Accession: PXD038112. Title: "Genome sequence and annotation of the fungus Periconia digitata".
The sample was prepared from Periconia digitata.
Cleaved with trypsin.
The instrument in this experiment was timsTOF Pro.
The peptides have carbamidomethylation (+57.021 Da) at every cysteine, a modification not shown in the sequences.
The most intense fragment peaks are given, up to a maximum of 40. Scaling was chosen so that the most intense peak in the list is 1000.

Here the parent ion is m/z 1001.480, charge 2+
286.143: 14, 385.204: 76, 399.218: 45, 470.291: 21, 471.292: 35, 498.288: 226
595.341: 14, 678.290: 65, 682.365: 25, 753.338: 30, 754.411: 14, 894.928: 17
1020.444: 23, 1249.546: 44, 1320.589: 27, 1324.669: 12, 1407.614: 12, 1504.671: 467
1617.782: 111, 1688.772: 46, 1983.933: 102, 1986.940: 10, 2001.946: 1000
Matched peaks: 385.204 b4 | 399.218 DVAL internal | 470.291 a5 | 498.288 b5 | 595.341 b6 | 678.290 y6 | 682.365 b7 | 1020.444 y9 | 1249.546 y11 | 1320.589 y12 | 1324.669 b13 | 1407.614 y13 | 1504.671 y14 | 1688.772 y16 | 2001.946 precursor
Ranking: {"VDVALPSATQNEVSEDEAK": "highly likely, 90%"}
Mods: none | Formula: C83H136N22O35 | Calculated mass: 2000.9538 Da | Explained intensity: 86% | Cleavages seen: 8 of 18 | Protein match: Glutamate dehydrogenase (PDIGIT_LOCUS11818, A0A9W4UM32) | Protein's organism: Periconia digitata | Order not fixed by the main ion series: V1-V3, T9-Q10, N11-V13, S14-K19